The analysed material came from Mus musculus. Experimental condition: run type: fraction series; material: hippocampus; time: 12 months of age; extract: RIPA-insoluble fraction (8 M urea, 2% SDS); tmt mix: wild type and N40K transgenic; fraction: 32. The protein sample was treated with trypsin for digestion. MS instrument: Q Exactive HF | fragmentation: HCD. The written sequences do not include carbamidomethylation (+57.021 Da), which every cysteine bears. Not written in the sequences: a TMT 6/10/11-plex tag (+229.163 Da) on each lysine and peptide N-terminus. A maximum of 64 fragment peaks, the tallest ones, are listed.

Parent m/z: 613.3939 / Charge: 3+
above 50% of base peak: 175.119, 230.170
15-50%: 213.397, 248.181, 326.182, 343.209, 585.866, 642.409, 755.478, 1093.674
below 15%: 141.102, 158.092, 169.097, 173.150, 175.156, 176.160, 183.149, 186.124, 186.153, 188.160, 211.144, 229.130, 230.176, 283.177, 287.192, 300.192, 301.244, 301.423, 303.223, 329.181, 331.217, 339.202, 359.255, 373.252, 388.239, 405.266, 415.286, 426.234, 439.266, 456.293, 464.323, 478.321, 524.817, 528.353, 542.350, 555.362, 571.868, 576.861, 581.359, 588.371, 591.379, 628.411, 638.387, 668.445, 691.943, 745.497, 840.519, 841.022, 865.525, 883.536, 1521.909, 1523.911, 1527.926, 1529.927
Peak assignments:
230.170 → cleaved tag
175.119 → y1
326.182 → y3-NH3
1093.674 → y10
585.866 → b7²⁺
343.209 → y3
642.409 → b8²⁺
755.478 → y7
456.293 → y4
169.097 → internal-PA
691.943 → b9²⁺
883.536 → y8
542.350 → b6²⁺
339.202 → internal-PIQ
158.092 → y1-NH3
229.130 → y2-NH3
555.362 → y5
373.252 → b3²⁺
183.149 → internal-PI-CO
576.861 → b7-H2O²⁺
331.217 → b1
211.144 → internal-PI
141.102 → internal-PA-CO
478.321 → b5²⁺
388.239 → b2
668.445 → y6
415.286 → internal-GK
300.192 → internal-SLV
303.223 → a1
439.266 → y4-NH3
426.234 → internal-PIQS
865.525 → y8-H2O
329.181 → internal-IQS
745.497 → b3
638.387 → internal-PIQSLV
Likeliest peptide: TGKPIQSLVLPAR
ID confidence: 99%
Modified residues: only the fixed ones | Elemental formula: C78[13C]8H150N20[15N]2O21 | Calculated monoisotopic mass: 1837.1555 Da | Mass error: +2.4 ppm | Matched intensity: 70% | Backbone bonds with an ion: 10 of 12 | Protein: NACHT and WD repeat domain-containing protein 2 (Nwd2, Q6P5U7) | Species: Mus musculus | Residues the ladder does not order: P4-I5, P11-A12